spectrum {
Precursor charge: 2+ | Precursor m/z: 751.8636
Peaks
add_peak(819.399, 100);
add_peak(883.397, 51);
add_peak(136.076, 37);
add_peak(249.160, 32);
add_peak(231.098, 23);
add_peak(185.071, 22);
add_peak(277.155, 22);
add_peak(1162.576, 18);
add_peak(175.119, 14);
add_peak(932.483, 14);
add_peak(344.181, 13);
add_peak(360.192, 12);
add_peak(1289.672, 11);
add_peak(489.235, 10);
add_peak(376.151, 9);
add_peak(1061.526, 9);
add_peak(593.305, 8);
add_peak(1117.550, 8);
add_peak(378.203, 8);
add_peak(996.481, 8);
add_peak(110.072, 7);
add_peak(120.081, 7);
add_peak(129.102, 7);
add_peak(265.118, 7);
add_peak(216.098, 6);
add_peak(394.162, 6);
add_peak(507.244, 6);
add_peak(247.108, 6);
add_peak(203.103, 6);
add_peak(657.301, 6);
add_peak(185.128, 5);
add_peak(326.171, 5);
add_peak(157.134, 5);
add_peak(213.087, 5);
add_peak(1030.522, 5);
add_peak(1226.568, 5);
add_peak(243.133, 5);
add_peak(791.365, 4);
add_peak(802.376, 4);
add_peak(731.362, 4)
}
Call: LYTELPETSFM(+15.99)R 99%
Monoisotopic mass: 1501.7123 Da
Error: +0.2 ppm
Bonds covered: 6 of 11
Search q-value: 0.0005
Neutral mass: 1501.713 Da
Residues the ladder does not order: L1-Y2, P6-E7, T8-M11
Marked peaks:
175.119 y1
657.301 y5
883.397 y7
996.481 y8
1226.568 y10
277.155 b2
378.203 b3
507.244 b4
593.305 y5-64
819.399 y7-64
932.483 y8-64
1061.526 y9-64
1162.576 y10-64
360.192 b3-18
489.235 b4-18
249.160 a2
203.103 int(TE-28)
213.087 int(TE-18)
231.098 int(TE)
243.133 int(EL)
247.108 int(YT-18)
265.118 int(YT)
326.171 int(TEL-18)
344.181 int(TEL)
376.151 int(YTE-18)
394.162 int(YTE)
120.081 immonium F
136.076 immonium Y

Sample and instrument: Species in the dataset: Spodoptera frugiperda and Trichoplusia ni. Experimental condition: strain: Sf21; material: cells; extract: tryptic peptides, high pH reversed-phase prefractionated; method: MaxQuant Andromeda peak list, HCD FTMS. The proteins underwent trypsin digestion. Where isotope peaks gave a fragment's charge, it was converted to its singly charged m/z.